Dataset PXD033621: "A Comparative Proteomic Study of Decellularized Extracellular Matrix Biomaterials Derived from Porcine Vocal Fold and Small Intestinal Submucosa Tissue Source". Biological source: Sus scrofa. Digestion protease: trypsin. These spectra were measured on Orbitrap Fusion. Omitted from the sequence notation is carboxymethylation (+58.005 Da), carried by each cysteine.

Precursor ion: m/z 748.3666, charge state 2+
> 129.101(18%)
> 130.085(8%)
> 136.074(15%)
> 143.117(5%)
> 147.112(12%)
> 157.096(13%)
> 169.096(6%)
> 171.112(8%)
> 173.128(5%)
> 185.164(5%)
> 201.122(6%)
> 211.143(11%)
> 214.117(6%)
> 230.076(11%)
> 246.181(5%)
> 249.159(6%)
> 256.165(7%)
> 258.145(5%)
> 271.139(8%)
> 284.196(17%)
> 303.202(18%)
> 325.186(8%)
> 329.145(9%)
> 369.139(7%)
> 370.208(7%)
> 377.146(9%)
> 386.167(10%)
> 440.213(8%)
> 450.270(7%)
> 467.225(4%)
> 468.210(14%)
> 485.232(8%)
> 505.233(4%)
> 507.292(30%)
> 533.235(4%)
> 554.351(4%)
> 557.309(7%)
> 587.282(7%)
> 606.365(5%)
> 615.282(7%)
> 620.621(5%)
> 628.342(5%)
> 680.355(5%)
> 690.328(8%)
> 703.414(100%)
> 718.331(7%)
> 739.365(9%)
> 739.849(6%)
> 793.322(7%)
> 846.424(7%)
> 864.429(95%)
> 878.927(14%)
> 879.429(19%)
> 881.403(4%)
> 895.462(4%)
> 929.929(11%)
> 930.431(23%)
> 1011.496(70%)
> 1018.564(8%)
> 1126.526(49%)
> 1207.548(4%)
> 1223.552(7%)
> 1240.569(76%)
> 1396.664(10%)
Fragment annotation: 147.11 is y1 +K | 246.18 is y2 +V | 303.20 is y3 +G | 450.27 is y4 +F | 507.29 is y5 +G | 606.37 is y6 +V | 703.41 is y7 +P | 864.43 is y8 +C | 1011.50 is y9 +F | 1126.53 is y10 +D | 1240.57 is y11 +N | 1396.66 is y13 +GV | 157.10 is b2 +VG | 256.17 is b3 +V | 370.21 is b4 +N | 485.23 is b5 +D | 793.32 is b7 +FC | 130.09 is y1-NH3 | 1223.55 is y11-NH3 | 690.33 is y13-NH3^2 | 467.23 is b5-H2O | 468.21 is b5-NH3 | 615.28 is b6-NH3 | 129.10 is a2 | 739.37 is precursor-H2O^2 | 739.85 is precursor-NH3^2 | 214.12 is internal VN | 230.08 is internal ND | 271.14 is internal GVN | 329.15 is internal VND | 377.15 is internal NDF | 386.17 is internal GVND | 557.31 is internal PVGFGV
Proposed sequence: VGVNDFCPVGFGVK (prob. 0.99)
Theoretical neutral mass: 1494.7177 Da
Measured neutral mass: 1494.719 Da
Order not shown by the fragments: none